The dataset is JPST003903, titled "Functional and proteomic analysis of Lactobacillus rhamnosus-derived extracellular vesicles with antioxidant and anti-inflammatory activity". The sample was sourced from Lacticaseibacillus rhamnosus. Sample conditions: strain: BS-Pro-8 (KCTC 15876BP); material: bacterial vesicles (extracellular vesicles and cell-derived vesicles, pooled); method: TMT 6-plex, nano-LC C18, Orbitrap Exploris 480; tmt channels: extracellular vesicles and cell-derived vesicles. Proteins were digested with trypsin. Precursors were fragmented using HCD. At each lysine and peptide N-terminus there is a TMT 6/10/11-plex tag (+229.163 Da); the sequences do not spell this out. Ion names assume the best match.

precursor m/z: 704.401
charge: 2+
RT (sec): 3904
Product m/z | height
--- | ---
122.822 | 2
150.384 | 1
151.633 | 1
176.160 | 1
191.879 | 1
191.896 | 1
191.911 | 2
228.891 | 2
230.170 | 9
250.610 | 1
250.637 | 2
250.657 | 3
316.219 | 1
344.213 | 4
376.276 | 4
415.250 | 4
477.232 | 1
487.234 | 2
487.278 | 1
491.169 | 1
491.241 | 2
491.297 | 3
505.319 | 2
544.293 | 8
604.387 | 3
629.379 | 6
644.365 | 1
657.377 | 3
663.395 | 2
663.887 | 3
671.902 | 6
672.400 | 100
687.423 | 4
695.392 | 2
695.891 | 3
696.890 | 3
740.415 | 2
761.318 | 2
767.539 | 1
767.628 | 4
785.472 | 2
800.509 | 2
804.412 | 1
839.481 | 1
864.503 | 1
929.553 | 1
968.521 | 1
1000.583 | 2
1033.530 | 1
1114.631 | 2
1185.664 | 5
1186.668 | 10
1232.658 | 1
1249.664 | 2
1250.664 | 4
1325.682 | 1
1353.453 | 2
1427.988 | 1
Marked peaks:
376.276  y1 +K
505.319  y2 +E
604.387  y3 +V
864.503  y5 +IM[+15.9949]
344.213  b1 +N
415.250  b2 +A
544.293  b3 +E
657.377  b4 +I
804.412  b5 +M[+15.9949]
687.423  y4-CH4SO
800.509  y5-CH4SO
929.553  y6-CH4SO
1000.583  y7-CH4SO
740.415  b5-CH4SO
839.481  b6-CH4SO
968.521  b7-CH4SO
316.219  a1
629.379  a4
672.400  parent-CH4SO^2
695.392  parent-H2O^2
695.891  parent-NH3^2
230.170  tag ion
Assignment: NAEIM[+15.9949]VEK
ID confidence: 0.90
Mods: oxidation on M5
Formula: C55[13C]8H108N12[15N]2O19S
Theoretical neutral mass: 1406.7845 Da
Explained intensity: 67%
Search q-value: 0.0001
Taxon: Lacticaseibacillus rhamnosus
Observed mass: 1406.787 Da